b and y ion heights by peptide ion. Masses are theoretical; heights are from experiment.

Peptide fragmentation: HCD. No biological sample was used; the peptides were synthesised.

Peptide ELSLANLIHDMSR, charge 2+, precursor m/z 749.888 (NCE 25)
175.12 : 70 [y1],
243.13 : 130 [b2],
262.15 : 80 [y2],
330.17 : 160 [b3],
393.19 : 290 [y3],
443.25 : 80 [b4],
496.28 : 130 [b9^2],
508.22 : 350 [y4],
514.29 : 150 [b5],
528.77 : 110 [y9^2],
585.31 : 310 [y10^2],
628.33 : 100 [b6],
628.82 : 910 [y11^2],
645.28 : 1000 [y5],
685.37 : 130 [y12^2],
758.36 : 790 [y6],
854.50 : 50 [b8],
871.45 : 230 [y7],
985.49 : 740 [y8],
991.56 : 140 [b9],
1056.53 : 610 [y9],
1106.58 : 130 [b10],
1169.61 : 130 [y10],
1256.64 : 210 [y11]

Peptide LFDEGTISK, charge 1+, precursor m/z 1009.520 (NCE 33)
147.11 : 217 [y1],
234.14 : 1000 [y2],
261.16 : 181 [b2],
347.23 : 663 [y3],
376.19 : 554 [b3],
448.28 : 578 [y4],
505.23 : 229 [b4],
505.30 : 843 [y5],
562.25 : 205 [b5],
634.34 : 687 [y6],
663.30 : 530 [b6],
749.37 : 603 [y7],
896.44 : 313 [y8]

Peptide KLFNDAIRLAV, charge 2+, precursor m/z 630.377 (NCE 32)
118.09 : 20 [y1],
189.12 : 20 [y2],
242.19 : 100 [b2],
389.25 : 70 [b3],
458.31 : 90 [y4],
479.78 : 80 [b8^2],
536.32 : 40 [b9^2],
571.39 : 60 [y5],
571.84 : 100 [b10^2],
618.32 : 40 [b5],
642.43 : 290 [y6],
689.36 : 20 [b6],
757.46 : 180 [y7],
802.45 : 20 [b7],
871.50 : 380 [y8],
958.55 : 10 [b8],
1018.57 : 1000 [y9],
1131.65 : 460 [y10],
1142.67 : 30 [b10]

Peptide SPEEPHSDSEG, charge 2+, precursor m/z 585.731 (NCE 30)
185.09 : 500 [b2],
314.13 : 340 [b3],
440.18 : 170 [b8^2],
443.18 : 190 [b4],
483.69 : 190 [b9^2],
542.21 : 1000 [y10^2],
548.21 : 220 [b10^2],
631.23 : 170 [y6],
728.28 : 720 [y7],
986.37 : 300 [y9]

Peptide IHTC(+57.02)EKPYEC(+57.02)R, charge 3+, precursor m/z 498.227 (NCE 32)
175.12 : 50 [y1],
251.15 : 520 [b2],
335.15 : 190 [y2],
352.20 : 70 [b3],
362.66 : 500 [y5^2],
426.71 : 60 [y6^2],
464.19 : 190 [y3],
491.23 : 10 [y7^2],
512.23 : 30 [b4],
571.24 : 140 [y8^2],
621.77 : 560 [y9^2],
627.26 : 320 [y4],
641.27 : 60 [b5],
690.30 : 150 [y10^2],
724.31 : 1000 [y5],
769.37 : 20 [b6],
852.40 : 70 [y6],
981.45 : 80 [y7],
1141.48 : 20 [y8]

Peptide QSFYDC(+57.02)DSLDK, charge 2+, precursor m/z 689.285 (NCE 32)
147.11 : 200 [y1],
216.10 : 190 [b2],
262.14 : 390 [y2],
363.17 : 110 [b3],
375.22 : 140 [y3],
462.26 : 380 [y4],
508.21 : 110 [y8^2],
577.28 : 180 [y5],
581.74 : 10 [y9^2],
737.31 : 550 [y6],
852.34 : 1000 [y7],
1015.40 : 650 [y8],
1162.47 : 370 [y9],
1231.46 : 50 [b10],
1249.50 : 150 [y10]

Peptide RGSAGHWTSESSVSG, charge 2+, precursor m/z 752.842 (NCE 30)
163.07 : 222 [y2],
262.14 : 56 [y3],
376.68 : 139 [b7^2],
427.21 : 417 [b8^2],
429.22 : 83 [b5],
470.72 : 222 [b9^2],
535.24 : 1000 [b10^2],
566.28 : 583 [b6],
578.76 : 778 [b11^2],
622.28 : 806 [b12^2],
671.81 : 333 [b13^2],
715.33 : 361 [b14^2],
853.41 : 389 [b8],
1069.48 : 167 [b10],
1156.51 : 111 [b11],
1243.55 : 139 [b12],
1342.61 : 56 [b13]

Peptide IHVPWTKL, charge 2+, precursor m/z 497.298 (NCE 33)
132.10 : 60 [y1],
251.15 : 1000 [b2],
260.20 : 220 [y2],
350.22 : 710 [b3],
361.24 : 170 [y3],
431.75 : 20 [b7^2],
440.76 : 240 [y7^2],
547.32 : 70 [y4],
633.35 : 30 [b5],
644.38 : 600 [y5],
734.40 : 40 [b6],
743.45 : 310 [y6],
880.50 : 30 [y7]

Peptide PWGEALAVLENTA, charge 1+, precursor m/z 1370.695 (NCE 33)
284.14 : 610 [b2],
341.16 : 390 [b3],
470.20 : 1000 [b4],
541.24 : 740 [b5],
654.32 : 600 [b6],
725.36 : 990 [b7],
824.43 : 400 [b8],
937.51 : 90 [b9],
1066.56 : 60 [b10]